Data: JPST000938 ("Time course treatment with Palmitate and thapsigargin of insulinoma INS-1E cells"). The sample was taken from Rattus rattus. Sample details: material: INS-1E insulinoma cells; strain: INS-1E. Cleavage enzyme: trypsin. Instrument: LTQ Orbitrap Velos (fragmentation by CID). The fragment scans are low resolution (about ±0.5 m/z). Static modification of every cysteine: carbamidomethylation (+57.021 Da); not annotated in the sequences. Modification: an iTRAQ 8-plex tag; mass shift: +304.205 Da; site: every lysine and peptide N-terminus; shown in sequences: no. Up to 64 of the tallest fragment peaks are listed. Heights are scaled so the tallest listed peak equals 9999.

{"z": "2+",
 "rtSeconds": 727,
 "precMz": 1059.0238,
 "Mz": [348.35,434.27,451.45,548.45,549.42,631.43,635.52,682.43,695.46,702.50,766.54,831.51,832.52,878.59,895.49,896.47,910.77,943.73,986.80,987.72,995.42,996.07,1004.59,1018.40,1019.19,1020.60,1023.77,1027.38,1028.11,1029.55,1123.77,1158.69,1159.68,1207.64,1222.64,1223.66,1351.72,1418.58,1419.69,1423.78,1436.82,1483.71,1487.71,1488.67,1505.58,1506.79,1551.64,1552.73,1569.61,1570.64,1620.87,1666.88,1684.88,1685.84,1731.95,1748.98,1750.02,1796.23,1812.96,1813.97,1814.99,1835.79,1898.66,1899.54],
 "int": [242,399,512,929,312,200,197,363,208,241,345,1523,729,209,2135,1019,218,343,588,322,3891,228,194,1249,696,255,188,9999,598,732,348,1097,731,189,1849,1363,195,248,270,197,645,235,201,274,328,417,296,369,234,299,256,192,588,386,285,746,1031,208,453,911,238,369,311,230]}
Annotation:
895.49	b5
1222.64	y8
1223.66	y8 13C
896.47	b5 13C
548.45	y2
451.45	y1
434.27	b1
1552.73	b11-NH3
766.54	b4
549.42	y2 13C
1551.64	b11-H2O
1020.60	y6-H2O
1569.61	b11
878.59	b5-NH3
695.46	b3
635.52	y3
1351.72	y9
1207.64	b8
Candidates, best first:
  EM(+15.99)NAEPSQM(+15.99)QSPK (prob. 90%)
Formula: C73[13C]14H145N23[15N]2O31S2
Intensity explained: 24%
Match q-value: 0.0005